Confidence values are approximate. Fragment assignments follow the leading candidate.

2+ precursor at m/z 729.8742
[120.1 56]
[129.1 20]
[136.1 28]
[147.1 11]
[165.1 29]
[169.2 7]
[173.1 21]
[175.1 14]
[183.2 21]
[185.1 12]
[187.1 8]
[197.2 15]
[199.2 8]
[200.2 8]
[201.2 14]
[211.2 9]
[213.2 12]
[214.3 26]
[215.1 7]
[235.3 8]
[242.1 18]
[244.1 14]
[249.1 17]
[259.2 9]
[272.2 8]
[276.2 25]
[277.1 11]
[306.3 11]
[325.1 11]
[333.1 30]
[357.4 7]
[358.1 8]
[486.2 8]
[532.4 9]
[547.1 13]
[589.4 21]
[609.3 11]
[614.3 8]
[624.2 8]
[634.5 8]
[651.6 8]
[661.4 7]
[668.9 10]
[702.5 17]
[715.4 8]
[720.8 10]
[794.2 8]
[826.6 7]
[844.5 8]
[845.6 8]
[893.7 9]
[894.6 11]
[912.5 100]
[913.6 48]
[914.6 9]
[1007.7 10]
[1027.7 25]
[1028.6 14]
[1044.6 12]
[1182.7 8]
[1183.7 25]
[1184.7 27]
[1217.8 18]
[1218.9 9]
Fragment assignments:
175.1	y1
306.3	y2
532.4	y4
589.4	y5
702.5	y6
912.5	y8
1027.7	y9
1183.7	y11
276.2	b2
333.1	b3
547.1	b5
894.6	y8-H2O
259.2	b2-NH3
1007.7	b10-NH3
720.8	prec-H2O++
913.6	y8 13C
1028.6	y9 13C
Possible peptides:
1. FQGVDPILGPEMR 0.99
Chemical formula: C65H103N17O19S
Precursor error: +0.1 ppm
Share of listed intensity explained: 39%
Cleavages seen: 9 of 12
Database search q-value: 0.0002
Source protein: Carbamoyl phosphate synthase large chain (carB, P57244)
Precursor neutral mass: 1457.734 Da
Stretches of unproven order: F1-Q2, P6-I7, P10-E11

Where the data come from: Sampled organism(s): Buchnera aphidicola str. APS (Acyrthosiphon pisum). Sample conditions: strain: APS (symbiont of Acyrthosiphon pisum); material: Buchnera cells isolated from pea aphids; host: Acyrthosiphon pisum line LSR1, 4th instar. Proteolytic enzyme: trypsin. Measurements were performed with Orbitrap Fusion as the instrument. Fragment masses are of low resolution, good to about 0.5 m/z.